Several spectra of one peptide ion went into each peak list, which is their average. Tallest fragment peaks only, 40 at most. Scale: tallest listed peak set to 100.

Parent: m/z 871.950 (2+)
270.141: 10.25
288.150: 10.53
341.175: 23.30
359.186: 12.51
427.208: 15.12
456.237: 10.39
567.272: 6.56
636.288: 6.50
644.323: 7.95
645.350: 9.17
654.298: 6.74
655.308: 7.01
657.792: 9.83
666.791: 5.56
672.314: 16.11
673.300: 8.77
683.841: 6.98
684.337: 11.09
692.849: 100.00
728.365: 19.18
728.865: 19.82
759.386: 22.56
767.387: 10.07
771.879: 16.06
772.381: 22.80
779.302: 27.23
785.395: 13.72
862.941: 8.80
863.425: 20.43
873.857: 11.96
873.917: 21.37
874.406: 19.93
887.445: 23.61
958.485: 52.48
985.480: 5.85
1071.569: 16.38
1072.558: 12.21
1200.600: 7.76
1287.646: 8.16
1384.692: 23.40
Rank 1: SLSAPSEIAQNEDILR 99%
Chemical formula: C73H123N21O28
Calculated monoisotopic mass: 1741.8846 Da
Explained intensity: 80%
Backbone bonds with an ion: 10 of 15
Residues the ladder does not order: S1-L2, E12-R16
Fragment assignments: y5 645.350 | y6 759.386 | y7 887.445 | y8 958.485 | y9 1071.569 | y10 1200.600 | y11 1287.646 | y11²⁺ 644.323 | y12 1384.692 | y12²⁺ 692.849 | y13²⁺ 728.365 | y14²⁺ 771.879 | b3 288.150 | b4 359.186 | b5 456.237 | b7 672.314 | b8 785.395 | y12-H2O²⁺ 683.841 | y12-NH3²⁺ 684.337 | b3-H2O 270.141 | b4-H2O 341.175 | b7-H2O 654.298 | b8-H2O 767.387 | parent-H2O²⁺ 862.941 | parent-NH3²⁺ 863.425 | internal-PSEI 427.208 | y13²⁺+i 728.865 | y14²⁺+i 772.381 | y9+i 1072.558

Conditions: Sample source (organism): Zea mays. Fragmentation: CID.